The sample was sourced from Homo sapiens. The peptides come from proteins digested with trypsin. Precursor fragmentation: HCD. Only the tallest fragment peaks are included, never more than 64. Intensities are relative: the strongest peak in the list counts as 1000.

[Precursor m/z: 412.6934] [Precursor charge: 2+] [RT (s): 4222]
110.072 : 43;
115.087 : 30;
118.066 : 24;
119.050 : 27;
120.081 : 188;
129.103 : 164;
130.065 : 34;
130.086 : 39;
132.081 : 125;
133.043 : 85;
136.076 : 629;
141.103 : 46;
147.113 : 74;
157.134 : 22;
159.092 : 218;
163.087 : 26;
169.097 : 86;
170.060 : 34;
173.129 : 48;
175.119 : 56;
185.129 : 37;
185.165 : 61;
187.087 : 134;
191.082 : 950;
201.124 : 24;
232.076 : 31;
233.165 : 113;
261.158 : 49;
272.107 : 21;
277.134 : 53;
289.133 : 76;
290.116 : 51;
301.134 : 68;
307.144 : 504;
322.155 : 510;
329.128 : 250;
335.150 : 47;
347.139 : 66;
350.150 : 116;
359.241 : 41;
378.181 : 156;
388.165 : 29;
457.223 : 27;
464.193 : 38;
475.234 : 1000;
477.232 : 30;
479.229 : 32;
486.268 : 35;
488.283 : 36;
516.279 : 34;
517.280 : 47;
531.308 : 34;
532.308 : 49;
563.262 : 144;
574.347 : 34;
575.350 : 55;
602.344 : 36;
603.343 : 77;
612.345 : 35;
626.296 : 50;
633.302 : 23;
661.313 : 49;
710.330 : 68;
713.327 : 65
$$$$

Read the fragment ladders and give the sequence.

Precursor (2+) at m/z 412.6934: neutral mass 823.372 Da.

Reading from the C-terminal end, the y series starts at water plus a proton (19.018):
y1 147.113: +128.095 = K
y2 307.144: +160.031 = C(+57.02)
y3 378.181: +71.037 = A
y4 475.234: +97.053 = P
y5 661.313: +186.079 = W
From the last y ion to the intact peptide (MH+): 163.07 = Y

Matched to YWPAC(cam)K, 823.369 Da calc.

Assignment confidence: 99%
Marked peaks: 147.113: y1+; 307.144: y2+; 378.181: y3+; 475.234: y4+; 661.313: y5+; 350.150: b2+; 129.103: y1-H2O+; 130.086: y1-NH3+; 289.133: y2-H2O+; 290.116: y2-NH3+; 457.223: y4-H2O+; 322.155: a2+; 141.103: PA-CO internal; 169.097: PA internal; 232.076: AC(cam) internal; 329.128: PAC(cam) internal; 133.043: imm C(cam); 136.076: imm Y; 159.092: imm W